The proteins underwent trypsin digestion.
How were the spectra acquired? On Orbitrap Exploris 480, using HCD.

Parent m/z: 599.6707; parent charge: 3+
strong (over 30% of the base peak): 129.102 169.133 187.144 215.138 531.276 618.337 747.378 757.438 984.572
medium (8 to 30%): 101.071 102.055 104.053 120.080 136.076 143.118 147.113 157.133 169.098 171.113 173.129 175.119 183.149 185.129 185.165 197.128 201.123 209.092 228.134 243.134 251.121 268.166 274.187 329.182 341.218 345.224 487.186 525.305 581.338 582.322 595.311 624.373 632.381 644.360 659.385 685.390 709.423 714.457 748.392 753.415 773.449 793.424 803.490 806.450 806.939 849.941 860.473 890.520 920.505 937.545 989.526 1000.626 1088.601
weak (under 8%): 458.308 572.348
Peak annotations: 747.38: y6, 618.34: y5, 157.13: a2, 175.12: y1, 197.13: b4-NH3++, 937.55: b9, 525.31: b5, 102.06: imm. E, 185.13: b2, 624.37: PKDALV internal, 860.47: y7, 753.42: b14-H2O++, 274.19: y2, 709.42: b7, 920.51: b9-NH3, 345.22: y3, 806.94: y14++, 581.34: b11-H2O++, 458.31: y4
Best candidate: ALPKDALVEIEC(cam)IAVR [0.99]
Formula: C79H137N21O24S
Precursor mass error: +2.0 ppm
Backbone bonds with an ion: 10 of 15
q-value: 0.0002
Measured neutral mass: 1795.990 Da
Probable co-eluting peptide: TIGGIIIPDTAK, charge 2, m/z 599.86; its peaks: 147.11: y1, 215.14: b2, 329.18: b4, 531.28: y5, 644.36: y6, 984.57: y10